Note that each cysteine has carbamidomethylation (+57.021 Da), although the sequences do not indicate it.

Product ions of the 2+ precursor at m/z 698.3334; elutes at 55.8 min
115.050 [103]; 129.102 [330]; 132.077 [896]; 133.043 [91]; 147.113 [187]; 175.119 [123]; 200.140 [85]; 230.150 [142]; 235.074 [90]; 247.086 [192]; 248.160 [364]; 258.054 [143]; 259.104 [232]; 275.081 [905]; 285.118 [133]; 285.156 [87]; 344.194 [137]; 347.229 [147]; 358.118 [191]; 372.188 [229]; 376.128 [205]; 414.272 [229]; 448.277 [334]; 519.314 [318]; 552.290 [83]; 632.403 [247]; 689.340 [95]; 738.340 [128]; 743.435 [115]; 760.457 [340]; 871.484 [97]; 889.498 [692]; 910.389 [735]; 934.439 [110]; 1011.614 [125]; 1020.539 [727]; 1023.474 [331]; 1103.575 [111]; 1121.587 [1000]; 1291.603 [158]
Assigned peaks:
ion	m/z
y1	147.113
y2	248.160
y3	347.229
y4	448.277
y5	519.314
y6	632.403
y7	760.457
y8	889.498
y9	1020.539
y10	1121.587
b2	275.081
b3	376.128
y1-H2O	129.102
y2-H2O	230.150
y7-NH3	743.435
y8-H2O	871.484
y10-H2O	1103.575
y10-H2O++	552.290
b2-NH3	258.054
b3-H2O	358.118
a2	247.086
Imm-C(cam)	133.043
Peptide candidates:
1. NCTMEQLATVTK 0.99
PTMs: only the fixed ones; Theoretical neutral mass: 1394.6534 Da; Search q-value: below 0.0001; Protein's organism: Bacteroides intestinalis
Probably mixed in: GSNLIGDAAYEER [z=2] - y1 175.119, b3 259.104, b4 372.188, y6 738.340, y8 910.389, y9 1023.474

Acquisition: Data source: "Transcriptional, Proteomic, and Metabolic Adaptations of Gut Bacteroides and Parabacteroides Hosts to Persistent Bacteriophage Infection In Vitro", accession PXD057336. Digestion protease: trypsin. MS/MS on Orbitrap Exploris 480, fragmentation by HCD.